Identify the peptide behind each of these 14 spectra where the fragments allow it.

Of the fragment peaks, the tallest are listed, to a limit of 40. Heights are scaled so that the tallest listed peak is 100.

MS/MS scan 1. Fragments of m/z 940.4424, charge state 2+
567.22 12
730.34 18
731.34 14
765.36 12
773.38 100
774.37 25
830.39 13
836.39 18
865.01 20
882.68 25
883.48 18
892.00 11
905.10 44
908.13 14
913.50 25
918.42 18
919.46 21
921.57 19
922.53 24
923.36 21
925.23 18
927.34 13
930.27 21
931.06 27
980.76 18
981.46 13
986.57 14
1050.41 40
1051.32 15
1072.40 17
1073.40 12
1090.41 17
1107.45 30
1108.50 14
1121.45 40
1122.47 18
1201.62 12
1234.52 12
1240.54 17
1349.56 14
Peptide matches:
- SSELNDLANYPQLMER [very likely]
From protein: Band 7 domain-containing protein (CGI_10004318, K1QUH4) | Residues: 225-240
Ion assignments: 773.38 y6, 774.37 y6 isotope, 830.39 b8, 918.42 y7-H2O, 919.46 y7-NH3, 927.34 b9-NH3, 1050.41 y8, 1051.32 y8 isotope, 1090.41 b10-NH3, 1107.45 b10, 1108.50 b10 isotope, 1121.45 y9, 1122.47 y9 isotope, 1234.52 y10, 1349.56 y11

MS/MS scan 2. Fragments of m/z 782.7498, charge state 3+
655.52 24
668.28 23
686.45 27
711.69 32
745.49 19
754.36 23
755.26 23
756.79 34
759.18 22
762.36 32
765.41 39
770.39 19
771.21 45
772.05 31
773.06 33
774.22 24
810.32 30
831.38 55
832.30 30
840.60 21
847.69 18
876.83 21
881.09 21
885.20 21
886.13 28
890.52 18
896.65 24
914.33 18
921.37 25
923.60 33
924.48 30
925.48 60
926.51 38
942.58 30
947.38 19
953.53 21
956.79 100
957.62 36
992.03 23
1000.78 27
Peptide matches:
- QIAEMLPGILNQLGAESFSSLK [toss-up]
Ion assignments: 668.28 y6, 686.45 b6, 711.69 b13²⁺, 925.48 y9, 926.51 y9 isotope, 953.53 b9, 1000.78 b19²⁺

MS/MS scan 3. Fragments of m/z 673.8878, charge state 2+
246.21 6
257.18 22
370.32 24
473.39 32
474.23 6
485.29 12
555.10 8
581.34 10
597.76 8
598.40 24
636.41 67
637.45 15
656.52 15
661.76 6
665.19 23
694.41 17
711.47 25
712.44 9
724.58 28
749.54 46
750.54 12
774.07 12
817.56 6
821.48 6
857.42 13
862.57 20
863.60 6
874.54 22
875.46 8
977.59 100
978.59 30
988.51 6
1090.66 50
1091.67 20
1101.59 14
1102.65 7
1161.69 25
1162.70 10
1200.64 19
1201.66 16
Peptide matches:
- NAAIDILYNIVK [near certain]
Ion assignments: 246.21 y2, 257.18 b3, 370.32 b4, 473.39 y4, 474.23 y4 isotope, 485.29 b5, 581.34 b6-NH3 or y10²⁺, 598.40 b6, 636.41 y5, 637.45 y5 isotope, 665.19 p-H2O²⁺, 694.41 b7-NH3, 711.47 b7, 712.44 b7 isotope, 749.54 y6, 750.54 y6 isotope, 857.42 b8-NH3, 862.57 y7, 863.60 y7 isotope, 874.54 b8, 875.46 b8 isotope, 977.59 y8, 978.59 y8 isotope, 988.51 b9, 1090.66 y9, 1091.67 y9 isotope, 1101.59 b10, 1102.65 b10 isotope, 1161.69 y10, 1162.70 y10 isotope, 1200.64 b11, 1201.66 b11 isotope

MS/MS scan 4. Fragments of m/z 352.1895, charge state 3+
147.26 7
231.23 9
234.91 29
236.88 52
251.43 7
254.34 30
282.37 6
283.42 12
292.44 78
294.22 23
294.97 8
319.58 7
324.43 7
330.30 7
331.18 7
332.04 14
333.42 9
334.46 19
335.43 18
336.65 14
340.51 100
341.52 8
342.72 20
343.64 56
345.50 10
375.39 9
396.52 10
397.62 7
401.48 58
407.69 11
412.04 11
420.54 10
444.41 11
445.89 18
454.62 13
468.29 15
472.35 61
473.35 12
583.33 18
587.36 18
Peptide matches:
- RPVDDPEVK [near certain]
Ion assignments: 147.26 y1, 234.91 b4²⁺, 236.88 y4²⁺, 254.34 b2, 292.44 b5²⁺, 294.22 y5²⁺, 340.51 b6²⁺, 375.39 y3, 401.48 y7²⁺, 445.89 b8-H2O²⁺, 468.29 b4, 472.35 y4, 473.35 y4 isotope, 583.33 b5, 587.36 y5

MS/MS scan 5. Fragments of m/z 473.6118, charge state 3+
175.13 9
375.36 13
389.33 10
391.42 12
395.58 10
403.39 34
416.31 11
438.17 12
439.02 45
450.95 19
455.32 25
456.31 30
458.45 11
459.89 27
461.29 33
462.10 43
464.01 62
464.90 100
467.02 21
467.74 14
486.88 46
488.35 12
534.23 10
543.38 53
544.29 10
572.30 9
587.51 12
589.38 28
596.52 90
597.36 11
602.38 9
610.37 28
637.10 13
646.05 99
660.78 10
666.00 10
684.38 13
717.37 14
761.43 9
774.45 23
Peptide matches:
- KVLSDSSLTNVKK [near certain]
Ion assignments: 395.58 y7²⁺, 439.02 y8²⁺, 467.74 p-H2O³⁺, 488.35 y4, 543.38 b5, 544.29 b5 isotope, 589.38 y5, 596.52 y11²⁺, 637.10 b12²⁺ or y12-H2O²⁺, 646.05 y12²⁺, 717.37 b7

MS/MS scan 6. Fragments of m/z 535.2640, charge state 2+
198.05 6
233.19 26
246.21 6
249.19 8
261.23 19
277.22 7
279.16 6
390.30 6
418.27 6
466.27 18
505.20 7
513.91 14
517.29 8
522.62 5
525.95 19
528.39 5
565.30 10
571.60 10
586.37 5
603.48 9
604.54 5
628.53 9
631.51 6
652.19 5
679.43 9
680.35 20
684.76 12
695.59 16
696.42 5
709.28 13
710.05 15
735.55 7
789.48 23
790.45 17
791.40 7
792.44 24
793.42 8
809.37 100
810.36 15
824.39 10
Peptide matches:
- FLEDFGDVK [near certain]
Ion assignments: 233.19 a2, 246.21 y2, 261.23 b2, 390.30 b3, 418.27 y4, 505.20 b4, 565.30 y5, 652.19 b5, 680.35 y6, 709.28 b6, 792.44 y7-NH3, 793.42 y7-NH3 isotope, 809.37 y7, 810.36 y7 isotope, 824.39 b7

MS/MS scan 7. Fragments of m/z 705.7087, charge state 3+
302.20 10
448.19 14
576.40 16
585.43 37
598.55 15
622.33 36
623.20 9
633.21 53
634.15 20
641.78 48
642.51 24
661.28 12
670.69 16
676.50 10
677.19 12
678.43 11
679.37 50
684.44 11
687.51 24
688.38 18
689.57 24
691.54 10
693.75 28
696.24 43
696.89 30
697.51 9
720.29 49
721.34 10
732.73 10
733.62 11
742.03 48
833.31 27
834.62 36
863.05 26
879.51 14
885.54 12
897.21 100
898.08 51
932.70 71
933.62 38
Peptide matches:
- DATAIKNNLDILLSGQGSER [very likely]
From protein: Uncharacterized protein (A0A8W8LLD9) | Residues: 225-244
Ion assignments: 448.19 y4, 576.40 y5 or b11-H2O²⁺, 585.43 b11²⁺, 633.21 y6, 634.15 y6 isotope, 641.78 b12²⁺, 689.57 b13-H2O²⁺, 696.24 b7-H2O, 720.29 y7, 721.34 y7 isotope, 742.03 b14²⁺, 833.31 y8, 834.62 b16²⁺, 863.05 b17²⁺

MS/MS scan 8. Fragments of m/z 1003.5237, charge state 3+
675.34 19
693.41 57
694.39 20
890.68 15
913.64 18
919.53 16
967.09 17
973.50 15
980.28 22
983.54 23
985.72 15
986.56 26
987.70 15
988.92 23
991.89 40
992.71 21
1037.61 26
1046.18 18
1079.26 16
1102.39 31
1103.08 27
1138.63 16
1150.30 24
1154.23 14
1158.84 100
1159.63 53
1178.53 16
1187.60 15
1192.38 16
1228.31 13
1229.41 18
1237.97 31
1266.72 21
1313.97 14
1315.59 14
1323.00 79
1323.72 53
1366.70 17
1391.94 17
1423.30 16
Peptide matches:
- QGVSYNNERDLLASGILQMILGTGISMK [very likely]
Ion assignments: 675.34 y7-H2O, 693.41 y7, 694.39 y7 isotope, 919.53 y9, 980.28 b18²⁺, 1102.39 b20²⁺, 1158.84 b21²⁺, 1178.53 y11, 1187.60 b22²⁺, 1237.97 y23²⁺ or b23²⁺, 1323.00 b25²⁺, 1366.70 b26²⁺

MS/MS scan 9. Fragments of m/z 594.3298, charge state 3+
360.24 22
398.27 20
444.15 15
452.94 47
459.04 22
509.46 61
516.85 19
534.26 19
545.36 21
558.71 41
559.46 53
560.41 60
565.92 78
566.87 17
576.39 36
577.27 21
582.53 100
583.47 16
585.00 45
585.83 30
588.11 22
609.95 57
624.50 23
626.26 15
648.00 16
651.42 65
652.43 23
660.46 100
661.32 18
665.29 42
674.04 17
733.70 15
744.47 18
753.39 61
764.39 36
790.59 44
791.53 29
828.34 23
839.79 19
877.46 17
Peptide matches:
- FIRPHPGVLVMVQC[Carbamidomethyl]K [near certain]
Ion assignments: 452.94 b8²⁺, 509.46 b9²⁺, 534.26 y4, 558.71 b10²⁺, 565.92 y10²⁺, 624.50 b11²⁺, 651.42 b5, 652.43 b5 isotope, 665.29 y5, 674.04 b12²⁺, 764.39 y6, 877.46 y7

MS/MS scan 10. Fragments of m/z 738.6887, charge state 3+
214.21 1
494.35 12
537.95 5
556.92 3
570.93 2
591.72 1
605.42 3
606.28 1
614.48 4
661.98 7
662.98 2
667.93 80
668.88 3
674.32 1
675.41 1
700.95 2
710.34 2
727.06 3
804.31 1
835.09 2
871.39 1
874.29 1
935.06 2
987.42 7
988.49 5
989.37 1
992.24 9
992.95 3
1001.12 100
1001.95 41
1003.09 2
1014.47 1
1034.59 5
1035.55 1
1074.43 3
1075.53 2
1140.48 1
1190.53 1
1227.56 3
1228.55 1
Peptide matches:
- NVPENSEKELSPSEQAQAEK [very likely]
Ion assignments: 494.35 y9²⁺, 537.95 y10²⁺, 570.93 b10²⁺, 605.42 b11-H2O²⁺, 614.48 b11²⁺, 667.93 y18³⁺, 700.95 y19³⁺, 987.42 y9, 988.49 y9 isotope, 992.24 y18-H2O²⁺, 1001.12 y18²⁺, 1034.59 b19²⁺, 1074.43 y10, 1075.53 y10 isotope, 1140.48 b10, 1227.56 b11, 1228.55 b11 isotope

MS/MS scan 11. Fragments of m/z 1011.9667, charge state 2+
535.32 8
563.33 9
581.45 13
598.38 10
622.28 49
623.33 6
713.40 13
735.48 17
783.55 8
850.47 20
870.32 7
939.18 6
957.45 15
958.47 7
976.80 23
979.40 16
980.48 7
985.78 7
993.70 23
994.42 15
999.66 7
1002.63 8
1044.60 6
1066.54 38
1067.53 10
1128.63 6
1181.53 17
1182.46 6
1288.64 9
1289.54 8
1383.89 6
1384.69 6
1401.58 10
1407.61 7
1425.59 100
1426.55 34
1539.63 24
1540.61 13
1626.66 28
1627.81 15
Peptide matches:
- LGIISNPM[Oxidation]DSEDISTSGDR [near certain]
Ion assignments: 535.32 y5, 581.45 b6-NH3, 598.38 b6, 622.28 y6, 623.33 y6 isotope, 713.40 y13²⁺, 735.48 y7, 850.47 y8, 870.32 y16²⁺, 957.45 b9, 958.47 b9 isotope, 979.40 y9, 980.48 y9 isotope, 1044.60 b10, 1066.54 y10, 1067.53 y10 isotope, 1181.53 y11, 1182.46 y11 isotope, 1288.64 b12, 1289.54 b12 isotope, 1384.69 b13-NH3, 1401.58 b13, 1407.61 y13-H2O, 1425.59 y13, 1426.55 y13 isotope, 1539.63 y14, 1540.61 y14 isotope, 1626.66 y15, 1627.81 y15 isotope

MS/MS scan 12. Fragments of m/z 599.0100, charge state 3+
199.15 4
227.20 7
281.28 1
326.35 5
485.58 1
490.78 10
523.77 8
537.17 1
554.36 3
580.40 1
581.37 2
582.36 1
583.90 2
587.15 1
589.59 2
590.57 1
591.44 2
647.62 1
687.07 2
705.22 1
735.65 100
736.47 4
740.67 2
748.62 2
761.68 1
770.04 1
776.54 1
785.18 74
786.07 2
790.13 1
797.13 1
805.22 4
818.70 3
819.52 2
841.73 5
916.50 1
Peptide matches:
- ILVPPIVHAVSDPFYK [very likely]
Ion assignments: 199.15 a2, 227.20 b2, 326.35 b3, 490.78 y13³⁺, 554.36 y4, 687.07 y12²⁺, 735.65 y13²⁺, 785.18 y14²⁺, 841.73 y15²⁺

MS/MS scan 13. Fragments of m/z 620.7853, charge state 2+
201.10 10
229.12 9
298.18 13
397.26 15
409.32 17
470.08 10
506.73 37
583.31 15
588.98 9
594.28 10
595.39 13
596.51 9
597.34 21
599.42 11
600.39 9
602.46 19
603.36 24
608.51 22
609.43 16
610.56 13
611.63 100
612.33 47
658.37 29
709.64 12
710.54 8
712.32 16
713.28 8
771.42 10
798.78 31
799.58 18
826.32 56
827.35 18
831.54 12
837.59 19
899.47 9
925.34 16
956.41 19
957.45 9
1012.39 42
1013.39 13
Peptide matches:
- DLSVNDGMYAR [near certain]
Ion assignments: 201.10 a2, 229.12 b2, 298.18 b3-H2O, 397.26 b4-H2O, 409.32 y3, 506.73 y9²⁺, 597.34 y5, 611.63 p-H2O²⁺, 712.32 y6, 713.28 y6 isotope, 826.32 y7, 827.35 y7 isotope, 925.34 y8, 1012.39 y9, 1013.39 y9 isotope

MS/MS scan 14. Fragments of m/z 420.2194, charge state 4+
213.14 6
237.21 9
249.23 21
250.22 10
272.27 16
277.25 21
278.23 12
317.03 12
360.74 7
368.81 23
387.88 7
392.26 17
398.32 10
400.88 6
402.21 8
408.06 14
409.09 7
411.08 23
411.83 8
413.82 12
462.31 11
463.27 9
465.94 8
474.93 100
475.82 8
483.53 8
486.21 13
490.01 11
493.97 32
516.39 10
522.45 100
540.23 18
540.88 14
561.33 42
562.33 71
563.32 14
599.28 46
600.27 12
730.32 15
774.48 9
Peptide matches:
- LPC[Carbamidomethyl]DLMLVHHSSIR [near certain]
Ion assignments: 317.03 y8³⁺, 360.74 y9³⁺, 368.81 y6²⁺, 398.32 y10³⁺, 462.31 y4, 465.94 y8-H2O²⁺, 474.93 y8²⁺, 486.21 b4, 490.01 y12³⁺, 522.45 y13³⁺, 540.23 b9²⁺ or y9²⁺, 599.28 y5 or b5, 730.32 b6

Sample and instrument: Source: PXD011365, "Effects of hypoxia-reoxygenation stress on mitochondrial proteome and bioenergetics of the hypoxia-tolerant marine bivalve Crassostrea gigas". Sampled organism(s): Magallana gigas. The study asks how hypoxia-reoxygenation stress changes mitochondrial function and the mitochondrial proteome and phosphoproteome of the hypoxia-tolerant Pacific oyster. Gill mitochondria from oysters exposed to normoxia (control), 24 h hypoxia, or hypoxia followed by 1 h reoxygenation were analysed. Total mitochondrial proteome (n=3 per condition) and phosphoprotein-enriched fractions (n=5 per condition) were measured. Proteins were proteolysed with trypsin. MS2 resolution: low (0.5 m/z tolerance).